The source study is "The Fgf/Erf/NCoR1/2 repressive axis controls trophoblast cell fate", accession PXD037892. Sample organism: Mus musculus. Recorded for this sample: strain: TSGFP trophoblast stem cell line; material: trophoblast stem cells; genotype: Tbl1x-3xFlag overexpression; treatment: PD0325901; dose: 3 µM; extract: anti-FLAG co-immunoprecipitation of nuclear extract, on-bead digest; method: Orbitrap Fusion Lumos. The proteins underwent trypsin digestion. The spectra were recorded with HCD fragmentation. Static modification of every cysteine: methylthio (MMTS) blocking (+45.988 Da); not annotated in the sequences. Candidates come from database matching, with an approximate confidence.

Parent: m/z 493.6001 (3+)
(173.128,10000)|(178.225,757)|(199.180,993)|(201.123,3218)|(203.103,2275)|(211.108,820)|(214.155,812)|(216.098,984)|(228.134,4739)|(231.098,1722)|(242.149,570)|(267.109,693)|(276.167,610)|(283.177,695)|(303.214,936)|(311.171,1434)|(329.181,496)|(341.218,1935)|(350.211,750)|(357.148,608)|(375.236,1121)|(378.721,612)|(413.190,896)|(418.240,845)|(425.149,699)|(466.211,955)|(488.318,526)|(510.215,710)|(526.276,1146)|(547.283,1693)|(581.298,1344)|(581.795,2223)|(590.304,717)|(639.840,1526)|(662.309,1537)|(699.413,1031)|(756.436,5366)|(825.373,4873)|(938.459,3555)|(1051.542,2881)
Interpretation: SIVQIIYDEN(deam)RK
Reliability: about even, 50%
Other possibilities: SLVQIIYDEN(deam)RK (about even, 50%)
Leucine and isoleucine cannot be told apart here.
Peak identities for the leading candidate:
(173.128,10000) a2|(178.225,757) unassigned|(199.180,993) unassigned|(201.123,3218) b2|(203.103,2275) unassigned|(211.108,820) unassigned|(214.155,812) int. QI-CO|(216.098,984) unassigned|(228.134,4739) int. VQ|(231.098,1722) unassigned|(242.149,570) int. QI|(267.109,693) unassigned|(276.167,610) unassigned|(283.177,695) unassigned|(303.214,936) y2|(311.171,1434) unassigned|(329.181,496) unassigned|(341.218,1935) int. IVQ|(350.211,750) unassigned|(357.148,608) unassigned|(375.236,1121) unassigned|(378.721,612) unassigned|(413.190,896) y6++|(418.240,845) y3|(425.149,699) unassigned|(466.211,955) unassigned|(488.318,526) unassigned|(510.215,710) unassigned|(526.276,1146) y8++|(547.283,1693) y4|(581.298,1344) y9-H2O++|(581.795,2223) y9-NH3++|(590.304,717) y9++|(639.840,1526) y10++|(662.309,1537) y5|(699.413,1031) unassigned|(756.436,5366) unassigned|(825.373,4873) y6|(938.459,3555) y7|(1051.542,2881) y8